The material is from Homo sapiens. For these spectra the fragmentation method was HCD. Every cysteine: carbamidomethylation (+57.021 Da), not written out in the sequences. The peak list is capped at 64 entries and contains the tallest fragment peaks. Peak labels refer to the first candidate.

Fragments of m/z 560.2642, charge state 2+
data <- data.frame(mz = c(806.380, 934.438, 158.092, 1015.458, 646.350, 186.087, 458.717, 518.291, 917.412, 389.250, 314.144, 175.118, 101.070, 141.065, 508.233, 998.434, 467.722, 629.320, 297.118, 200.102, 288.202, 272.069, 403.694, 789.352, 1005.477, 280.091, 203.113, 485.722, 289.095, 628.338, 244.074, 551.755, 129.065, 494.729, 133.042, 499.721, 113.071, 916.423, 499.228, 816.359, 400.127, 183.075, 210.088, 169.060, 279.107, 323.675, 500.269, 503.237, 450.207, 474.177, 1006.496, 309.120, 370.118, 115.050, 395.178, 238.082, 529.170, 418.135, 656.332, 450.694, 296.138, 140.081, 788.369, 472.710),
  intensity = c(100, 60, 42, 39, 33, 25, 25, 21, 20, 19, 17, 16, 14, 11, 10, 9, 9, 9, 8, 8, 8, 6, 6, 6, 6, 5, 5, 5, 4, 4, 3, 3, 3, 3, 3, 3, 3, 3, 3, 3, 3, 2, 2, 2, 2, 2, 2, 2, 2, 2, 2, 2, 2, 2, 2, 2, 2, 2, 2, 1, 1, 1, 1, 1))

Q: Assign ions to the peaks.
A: 175.118 y1 +R, 288.202 y2 +I, 389.250 y3 +T, 518.291 y4 +E, 646.350 y5 +Q, 323.675 y5^2, 806.380 y6 +C, 403.694 y6^2, 934.438 y7 +Q, 467.722 y7^2, 1005.477 y8 +A, 503.237 y8^2, 186.087 b2 +NA, 314.144 b3 +Q, 474.177 b4 +C, 628.338 y5-H2O, 629.320 y5-NH3, 788.369 y6-H2O, 789.352 y6-NH3, 395.178 y6-NH3^2, 916.423 y7-H2O, 917.412 y7-NH3, 458.717 y7-H2O^2, 494.729 y8-NH3^2, 169.060 b2-NH3, 297.118 b3-NH3, 158.092 a2, 551.755 p-NH3^2, 200.102 int. AQ, 289.095 int. QC, 400.127 int. CQE-H2O, 418.135 int. CQE, 101.070 imm Q, 133.042 imm C(cam)

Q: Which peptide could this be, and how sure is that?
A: NAQCQETIR
ID confidence: very strong, 99%

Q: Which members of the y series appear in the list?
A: y1, y2, y3, y4, y5, y6, y7 and y8.

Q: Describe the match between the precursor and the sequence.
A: The m/z calculates to 560.2642, so the error is 0.0 ppm.

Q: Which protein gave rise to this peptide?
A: Midkine (MDK, P21741), residues 113 to 121.